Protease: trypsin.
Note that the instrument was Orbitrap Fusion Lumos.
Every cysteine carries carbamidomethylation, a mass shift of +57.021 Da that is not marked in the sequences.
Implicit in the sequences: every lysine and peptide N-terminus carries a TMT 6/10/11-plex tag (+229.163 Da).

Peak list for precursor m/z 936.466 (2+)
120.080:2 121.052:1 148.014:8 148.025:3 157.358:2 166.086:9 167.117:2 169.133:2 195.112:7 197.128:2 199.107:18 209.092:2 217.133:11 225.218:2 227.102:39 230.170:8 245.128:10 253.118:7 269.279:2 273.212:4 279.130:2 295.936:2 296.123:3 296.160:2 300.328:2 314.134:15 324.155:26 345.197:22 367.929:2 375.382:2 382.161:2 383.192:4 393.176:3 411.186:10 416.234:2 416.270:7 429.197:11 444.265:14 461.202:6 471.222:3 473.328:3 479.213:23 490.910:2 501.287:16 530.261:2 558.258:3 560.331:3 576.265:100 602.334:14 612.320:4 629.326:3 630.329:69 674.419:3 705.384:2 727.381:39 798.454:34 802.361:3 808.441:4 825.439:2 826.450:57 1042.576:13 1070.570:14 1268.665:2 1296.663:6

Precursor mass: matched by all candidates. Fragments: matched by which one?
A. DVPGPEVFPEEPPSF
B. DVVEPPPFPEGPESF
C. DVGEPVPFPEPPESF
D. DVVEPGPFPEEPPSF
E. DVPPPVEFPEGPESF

The answer is C, DVGEPVPFPEPPESF.

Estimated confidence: 0.99
Peak identities: imm(F) 120.08; y1 166.09; int PP-CO 167.12; int PV-CO 169.13; int PP 195.11; int PV 197.13; int EP-CO 199.11; int EP-H2O 209.09; int PF-CO 217.13; int EP 227.10; cleaved tag 230.17; int PF 245.13; y2 253.12; int PES-H2O 296.12; int PES 314.13; int PEP 324.16; b1 345.20; y3 382.16; int VGEP 383.19; int PPES 411.19; a2 416.27; b2 444.27; y4-H2O 461.20; int PFPE 471.22; y4 479.21; b3 501.29; y5-H2O 558.26; y5 576.27; a4 602.33; b4-H2O 612.32; b4 630.33; b5 727.38; a6 798.45; y7 802.36; b6-H2O 808.44; b6 826.45; a8 1042.58; b8 1070.57; a10 1268.67; b10 1296.66